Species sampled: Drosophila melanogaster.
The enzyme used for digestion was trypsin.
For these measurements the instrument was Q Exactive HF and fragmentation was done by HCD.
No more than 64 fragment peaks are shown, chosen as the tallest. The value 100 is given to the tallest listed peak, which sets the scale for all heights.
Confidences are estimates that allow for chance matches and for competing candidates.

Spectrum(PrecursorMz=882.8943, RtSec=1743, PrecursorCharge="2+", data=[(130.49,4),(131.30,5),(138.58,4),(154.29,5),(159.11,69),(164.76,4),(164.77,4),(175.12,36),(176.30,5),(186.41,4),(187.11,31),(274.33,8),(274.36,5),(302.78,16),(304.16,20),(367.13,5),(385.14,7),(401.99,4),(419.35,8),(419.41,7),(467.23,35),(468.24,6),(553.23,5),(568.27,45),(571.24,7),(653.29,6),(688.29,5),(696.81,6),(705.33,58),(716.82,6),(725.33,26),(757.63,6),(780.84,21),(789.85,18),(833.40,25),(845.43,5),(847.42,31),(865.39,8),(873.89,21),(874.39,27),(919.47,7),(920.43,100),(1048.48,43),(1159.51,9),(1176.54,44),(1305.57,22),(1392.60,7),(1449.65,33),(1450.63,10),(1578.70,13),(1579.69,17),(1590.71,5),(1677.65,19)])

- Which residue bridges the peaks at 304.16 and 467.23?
  That is a gap of 163.07, so it matches tyrosine (Y) (residue mass 163.06).

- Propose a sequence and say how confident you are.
    SVEGSEQQSQHTYER	very high

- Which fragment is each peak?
  175.12 [y1], 304.16 [y2], 467.23 [y3], 568.27 [y4], 705.33 [y5], 833.40 [y6], 920.43 [y7], 1048.48 [y8], 1176.54 [y9], 1305.57 [y10], 653.29 [y10 2+], 1392.60 [y11], 696.81 [y11 2+], 1449.65 [y12], 725.33 [y12 2+], 1578.70 [y13], 789.85 [y13 2+], 187.11 [b2], 688.29 [y5-NH3], 1159.51 [y9-NH3], 716.82 [y12-NH3 2+], 780.84 [y13-H2O 2+], 571.24 [b6-H2O], 159.11 [a2], 873.89 [p-H2O 2+], 874.39 [p-NH3 2+]

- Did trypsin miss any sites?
  Missed cleavages: none.

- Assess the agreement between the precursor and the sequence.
  The calculated m/z equals 882.8928; accordingly, the error equals +1.7 ppm.